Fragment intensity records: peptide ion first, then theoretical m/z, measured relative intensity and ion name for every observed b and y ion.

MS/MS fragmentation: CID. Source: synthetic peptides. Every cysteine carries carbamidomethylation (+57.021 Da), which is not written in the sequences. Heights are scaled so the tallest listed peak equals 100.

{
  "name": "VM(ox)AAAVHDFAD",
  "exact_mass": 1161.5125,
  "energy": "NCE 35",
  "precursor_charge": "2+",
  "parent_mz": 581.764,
  "x": [205.082, 247.111, 302.622, 318.148, 352.150, 389.185, 406.192, 458.712, 460.222, 467.177, 479.726, 515.245, 532.229, 559.291, 604.236, 696.350, 703.305, 774.342, 811.377, 845.379, 916.416, 958.445, 1029.482, 1063.451],
  "int": [5, 20, 2, 16, 2, 10, 7, 5, 8, 4, 64, 96, 19, 20, 21, 7, 16, 24, 8, 25, 100, 21, 8, 3],
  "annotation": ["y2", "b2", "y5^2", "b3", "y3", "b4", "b8^2", "y9^2", "b5", "y4", "b9^2", "b10^2", "y10^2", "b6", "y5", "b7", "y6", "y7", "b8", "y8", "y9", "b9", "b10", "y10"]
}

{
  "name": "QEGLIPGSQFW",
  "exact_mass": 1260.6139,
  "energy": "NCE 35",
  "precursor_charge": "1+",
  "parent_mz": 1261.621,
  "x": [721.330, 782.404, 834.414, 910.463, 1004.520, 1057.531],
  "int": [100, 2, 7, 4, 2, 10],
  "annotation": ["y6", "b8", "y7", "b9", "y9", "b10"]
}

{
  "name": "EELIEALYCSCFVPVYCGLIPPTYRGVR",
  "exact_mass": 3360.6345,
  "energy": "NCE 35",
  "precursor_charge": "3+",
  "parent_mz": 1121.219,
  "x": [372.177, 424.741, 473.267, 485.261, 529.809, 614.303, 685.340, 694.877, 776.409, 798.424, 848.474, 874.469, 924.003, 945.526, 961.488, 997.538, 1077.553, 1201.084, 1208.550, 1282.616, 1339.158, 1374.677, 1439.198, 1495.740, 1515.649, 1516.224, 1552.282, 1614.718, 1616.803],
  "int": [1, 2, 40, 1, 4, 2, 5, 4, 9, 6, 4, 100, 13, 4, 5, 11, 14, 54, 1, 72, 25, 26, 26, 5, 2, 2, 1, 9, 7],
  "annotation": ["b3", "y7^2", "y8^2", "b4", "y9^2", "b5", "b6", "y12^2", "y13^2", "b7", "y7", "y15^2", "y16^2", "y8", "b8", "y17^2", "y18^2", "y20^2", "b10", "y21^2", "y22^2", "y23^2", "y24^2", "y25^2", "b12", "b25^2", "y26^2", "b13", "y27^2"]
}

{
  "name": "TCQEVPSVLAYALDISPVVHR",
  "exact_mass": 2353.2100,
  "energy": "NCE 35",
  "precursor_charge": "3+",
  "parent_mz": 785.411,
  "x": [262.086, 390.144, 519.187, 607.367, 618.255, 694.399, 727.412, 776.946, 807.484, 820.462, 868.988, 918.523, 922.510, 983.044, 1035.595, 1047.073, 1106.632],
  "int": [5, 2, 6, 5, 13, 7, 2, 2, 3, 1, 100, 22, 3, 26, 2, 56, 1],
  "annotation": ["b2", "b3", "b4", "y5", "b5", "y6", "y13^2", "y14^2", "y7", "y15^2", "y16^2", "y17^2", "y8", "y18^2", "y9", "y19^2", "y10"]
}

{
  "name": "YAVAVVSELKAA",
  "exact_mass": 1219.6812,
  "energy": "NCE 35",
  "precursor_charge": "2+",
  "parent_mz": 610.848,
  "x": [235.108, 289.187, 334.176, 402.271, 405.213, 408.745, 493.798, 504.282, 529.316, 531.314, 566.324, 603.350, 618.346, 690.382, 717.414, 816.483, 819.425, 887.520, 932.509, 986.588, 1060.604, 1131.641],
  "int": [2, 5, 4, 3, 4, 2, 3, 20, 5, 45, 100, 10, 6, 6, 11, 5, 4, 5, 22, 2, 44, 4],
  "annotation": ["b2", "y3", "b3", "y4", "b4", "y8^2", "y10^2", "b5", "y11^2", "y5", "b11^2", "b6", "y6", "b7", "y7", "y8", "b8", "y9", "b9", "y10", "b10", "b11"]
}

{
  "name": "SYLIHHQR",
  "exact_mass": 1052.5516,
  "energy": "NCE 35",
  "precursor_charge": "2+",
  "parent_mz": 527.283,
  "x": [175.119, 251.103, 289.151, 303.178, 345.693, 364.187, 402.235, 440.236, 477.271, 483.767, 577.295, 614.330, 690.379, 751.389, 803.464, 879.447],
  "int": [8, 40, 17, 15, 18, 55, 38, 72, 10, 10, 100, 28, 45, 13, 18, 8],
  "annotation": ["y1", "b2", "y4^2", "y2", "y5^2", "b3", "y6^2", "y3", "b4", "y7^2", "y4", "b5", "y5", "b6", "y6", "b7"]
}

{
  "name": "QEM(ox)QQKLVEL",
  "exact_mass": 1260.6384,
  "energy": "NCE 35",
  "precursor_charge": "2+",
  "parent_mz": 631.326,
  "x": [258.108, 261.145, 301.200, 360.213, 395.182, 405.144, 429.258, 451.724, 473.297, 501.258, 502.776, 533.202, 565.779, 567.297, 601.392, 661.261, 729.451, 789.356, 857.509, 902.440, 1001.508, 1004.544],
  "int": [6, 18, 1, 9, 2, 4, 5, 15, 4, 21, 6, 7, 100, 7, 13, 12, 2, 5, 3, 10, 65, 3],
  "annotation": ["b2", "y2", "y5^2", "y3", "b6^2", "b3", "y7^2", "b7^2", "y4", "b8^2", "y8^2", "b4", "b9^2", "y9^2", "y5", "b5", "y6", "b6", "y7", "b7", "b8", "y8"]
}

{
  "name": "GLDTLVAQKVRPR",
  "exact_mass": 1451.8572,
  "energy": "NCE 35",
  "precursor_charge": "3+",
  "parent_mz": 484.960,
  "x": [171.113, 175.119, 214.640, 264.174, 272.172, 286.140, 328.222, 387.187, 392.251, 428.273, 463.769, 477.304, 500.271, 527.341, 533.846, 584.370, 599.340, 639.880, 641.883, 670.377, 698.425, 783.495],
  "int": [6, 3, 1, 2, 2, 6, 3, 8, 4, 28, 9, 46, 2, 2, 29, 17, 3, 2, 100, 9, 3, 2],
  "annotation": ["b2", "y1", "y3^2", "y4^2", "y2", "b3", "y5^2", "b4", "y6^2", "y3", "b9^2", "y8^2", "b5", "y4", "y9^2", "y10^2", "b6", "b12^2", "y11^2", "b7", "y12^2", "y6"]
}

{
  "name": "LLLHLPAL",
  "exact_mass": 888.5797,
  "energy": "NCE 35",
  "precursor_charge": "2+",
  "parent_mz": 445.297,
  "x": [132.102, 203.139, 227.175, 300.192, 340.259, 344.231, 379.750, 388.755, 413.276, 477.318, 550.335, 590.402, 663.419, 687.455, 758.492, 776.503],
  "int": [11, 7, 24, 25, 3, 5, 39, 5, 9, 8, 5, 32, 72, 11, 100, 8],
  "annotation": ["y1", "y2", "b2", "y3", "b3", "b6^2", "b7^2", "y7^2", "y4", "b4", "y5", "b5", "y6", "b6", "b7", "y7"]
}

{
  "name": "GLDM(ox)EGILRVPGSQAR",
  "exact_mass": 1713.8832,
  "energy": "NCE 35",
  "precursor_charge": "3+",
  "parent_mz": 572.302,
  "x": [171.113, 286.140, 308.164, 357.698, 374.215, 433.175, 435.749, 461.247, 492.291, 501.258, 518.268, 548.833, 550.792, 562.218, 577.344, 599.318, 615.321, 619.239, 627.829, 641.865, 671.345, 714.389, 715.383, 732.323, 735.375, 770.893, 772.896, 845.407, 1001.508, 1100.577],
  "int": [2, 2, 19, 2, 1, 3, 26, 2, 36, 33, 9, 8, 83, 7, 12, 6, 98, 2, 2, 22, 2, 13, 22, 10, 2, 1, 100, 6, 2, 7],
  "annotation": ["b2", "b3", "y6^2", "y7^2", "y3", "b4", "y8^2", "y4", "y9^2", "b9^2", "y5", "y10^2", "b10^2", "b5", "y11^2", "b11^2", "y6", "b6", "b12^2", "y12^2", "b13^2", "y7", "y13^2", "b7", "b14^2", "b15^2", "y14^2", "b8", "b9", "b10"]
}

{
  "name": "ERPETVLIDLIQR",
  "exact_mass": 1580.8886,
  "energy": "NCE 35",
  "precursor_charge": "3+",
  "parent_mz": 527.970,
  "x": [175.119, 265.176, 286.151, 303.178, 322.690, 356.685, 379.232, 413.227, 416.262, 435.774, 469.769, 485.308, 512.246, 583.824, 613.294, 640.366, 644.373, 648.880, 704.396, 712.362, 757.457, 825.446, 870.541, 938.531, 1053.557, 1166.642],
  "int": [9, 1, 4, 24, 2, 7, 23, 64, 49, 26, 100, 2, 4, 42, 4, 28, 62, 2, 50, 32, 29, 30, 7, 2, 7, 2],
  "annotation": ["y1", "y4^2", "b2", "y2", "y5^2", "b6^2", "y6^2", "b7^2", "y3", "y7^2", "b8^2", "y8^2", "b4", "b10^2", "b5", "b11^2", "y5", "y11^2", "b12^2", "b6", "y6", "b7", "y7", "b8", "b9", "b10"]
}

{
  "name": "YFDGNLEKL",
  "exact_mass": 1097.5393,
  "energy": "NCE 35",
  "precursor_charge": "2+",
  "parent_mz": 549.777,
  "x": [260.197, 311.139, 389.239, 426.166, 468.245, 483.187, 484.230, 502.324, 597.230, 616.366, 673.388, 710.314, 788.415, 839.357, 935.483, 967.452],
  "int": [10, 24, 7, 11, 2, 2, 6, 5, 2, 3, 19, 4, 100, 11, 9, 7],
  "annotation": ["y2", "b2", "y3", "b3", "y8^2", "b4", "b8^2", "y4", "b5", "y5", "y6", "b6", "y7", "b7", "y8", "b8"]
}

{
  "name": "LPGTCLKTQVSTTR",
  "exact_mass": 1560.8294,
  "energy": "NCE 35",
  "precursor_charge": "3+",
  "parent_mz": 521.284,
  "x": [211.144, 396.714, 460.762, 464.246, 500.268, 549.802, 563.315, 597.319, 642.328, 647.843, 676.354, 691.373, 724.880, 770.423, 792.421],
  "int": [6, 3, 6, 24, 3, 3, 15, 15, 3, 9, 100, 3, 65, 9, 6],
  "annotation": ["b2", "y7^2", "y8^2", "y4", "b9^2", "b10^2", "y5", "y10^2", "b6", "y11^2", "y12^2", "y6", "y13^2", "b7", "y7"]
}

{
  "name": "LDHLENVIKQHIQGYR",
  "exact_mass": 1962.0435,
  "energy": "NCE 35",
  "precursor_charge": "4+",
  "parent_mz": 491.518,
  "x": [183.592, 229.118, 318.677, 343.858, 366.177, 381.552, 387.206, 395.204, 397.556, 411.211, 414.575, 443.242, 451.236, 452.590, 467.753, 479.261, 480.937, 515.283, 523.262, 533.298, 571.825, 578.985, 608.304, 617.327, 621.359, 636.346, 664.359, 678.381, 722.347, 742.902, 799.444, 821.415],
  "int": [3, 6, 26, 3, 10, 13, 3, 29, 10, 3, 3, 19, 6, 19, 3, 26, 13, 29, 55, 48, 55, 100, 10, 35, 6, 48, 52, 6, 6, 6, 6, 13],
  "annotation": ["b3^2", "b2", "y5^2", "y8^3", "b3", "y9^3", "y6^2", "y3", "b10^3", "b7^2", "y10^3", "b11^3", "y7^2", "y11^3", "b8^2", "b4", "b12^3", "y8^2", "y4", "y13^3", "y9^2", "y14^3", "b5", "y15^3", "y10^2", "y5", "b11^2", "y11^2", "b6", "y12^2", "y13^2", "b7"]
}